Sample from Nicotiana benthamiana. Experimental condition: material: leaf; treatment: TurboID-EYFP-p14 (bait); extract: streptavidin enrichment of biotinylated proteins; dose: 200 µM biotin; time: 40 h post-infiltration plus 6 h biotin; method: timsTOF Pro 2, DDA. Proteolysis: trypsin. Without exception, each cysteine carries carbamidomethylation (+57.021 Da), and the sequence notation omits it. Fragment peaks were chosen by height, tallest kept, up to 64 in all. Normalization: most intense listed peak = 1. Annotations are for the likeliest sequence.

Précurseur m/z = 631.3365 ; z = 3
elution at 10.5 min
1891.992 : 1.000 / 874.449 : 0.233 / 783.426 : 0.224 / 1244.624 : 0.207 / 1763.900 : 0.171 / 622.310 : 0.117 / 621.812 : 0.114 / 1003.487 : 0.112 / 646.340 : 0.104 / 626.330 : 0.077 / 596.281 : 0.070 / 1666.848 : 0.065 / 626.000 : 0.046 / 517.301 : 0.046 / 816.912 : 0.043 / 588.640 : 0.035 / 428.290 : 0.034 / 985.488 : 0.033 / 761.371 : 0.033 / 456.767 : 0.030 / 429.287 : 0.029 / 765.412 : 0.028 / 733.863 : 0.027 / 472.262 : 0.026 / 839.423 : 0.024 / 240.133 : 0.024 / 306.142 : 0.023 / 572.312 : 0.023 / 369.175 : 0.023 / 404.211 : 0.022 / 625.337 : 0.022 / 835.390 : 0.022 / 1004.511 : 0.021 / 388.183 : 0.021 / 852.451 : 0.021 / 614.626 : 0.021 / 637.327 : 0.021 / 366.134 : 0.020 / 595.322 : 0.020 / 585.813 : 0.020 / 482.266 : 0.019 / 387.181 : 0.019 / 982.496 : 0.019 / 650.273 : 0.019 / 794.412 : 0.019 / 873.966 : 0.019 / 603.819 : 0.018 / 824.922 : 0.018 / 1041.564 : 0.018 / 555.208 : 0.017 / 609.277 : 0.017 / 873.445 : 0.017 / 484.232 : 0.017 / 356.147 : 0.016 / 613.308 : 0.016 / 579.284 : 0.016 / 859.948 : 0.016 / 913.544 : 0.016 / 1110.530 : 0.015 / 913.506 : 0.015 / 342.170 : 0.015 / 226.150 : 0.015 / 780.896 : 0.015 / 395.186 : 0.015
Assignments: y4 = 428.290, y7 +PEE = 783.426, y15 = 1666.848, y16 +P = 1763.900, y16³⁺ = 588.640, b4 = 484.232, b8 = 852.451, b11²⁺ +EKP = 603.819, b15²⁺ = 816.912, b16²⁺ +I = 873.445, y7-H2O = 765.412, y15-H2O²⁺ = 824.922, precursor-H2O³⁺ = 625.337, precursor = 1891.992
Match: KPEEPVATEKPEEPAIK
Reliability: very strong
Mods: none
Chemical formula: C84H138N20O29
Error: -3.3 ppm
Share of listed intensity explained: 47%
Observed mass: 1890.988 Da
Stretches of unproven order: P5-T8, E9-K10, P14-A15
Looks chimeric with: EKELDELQEK (2+), giving y3 = 404.211, y5 = 646.340, y7 = 874.449, y8 = 1003.487